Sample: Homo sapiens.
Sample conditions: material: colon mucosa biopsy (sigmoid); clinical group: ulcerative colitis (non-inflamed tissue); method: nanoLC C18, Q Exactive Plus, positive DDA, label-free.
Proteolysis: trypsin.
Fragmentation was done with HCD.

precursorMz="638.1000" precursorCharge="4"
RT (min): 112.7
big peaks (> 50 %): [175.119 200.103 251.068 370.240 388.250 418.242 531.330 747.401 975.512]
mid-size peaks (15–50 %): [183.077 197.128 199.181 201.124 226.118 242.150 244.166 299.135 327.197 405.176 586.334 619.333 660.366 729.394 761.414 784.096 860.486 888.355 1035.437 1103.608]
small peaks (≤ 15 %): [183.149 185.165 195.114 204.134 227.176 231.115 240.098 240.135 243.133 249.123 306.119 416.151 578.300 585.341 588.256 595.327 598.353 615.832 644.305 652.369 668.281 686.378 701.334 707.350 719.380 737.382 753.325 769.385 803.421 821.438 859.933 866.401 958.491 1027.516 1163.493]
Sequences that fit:
1. AQFEQLKDGKTTVKDLSELGSVR (probable, 90%)
Mods: none; Formula: C110H185N31O38; Protein's organism: Homo sapiens; Measured neutral mass: 2548.371 Da; Residues the ladder does not order: A1-Q2, F3-T11, T12-V13, G20-V22
Labelled peaks: 175.12 -> y1, 183.08 -> b2-NH3, 200.10 -> b2, 405.18 -> internal QFE, 418.24 -> y4, 531.33 -> y5, 652.37 -> y12^2+, 660.37 -> y6, 729.39 -> y7-H2O, 747.40 -> y7, 784.10 -> y21^3+, 860.49 -> y8, 958.49 -> y9-NH3, 975.51 -> y9, 1103.61 -> y10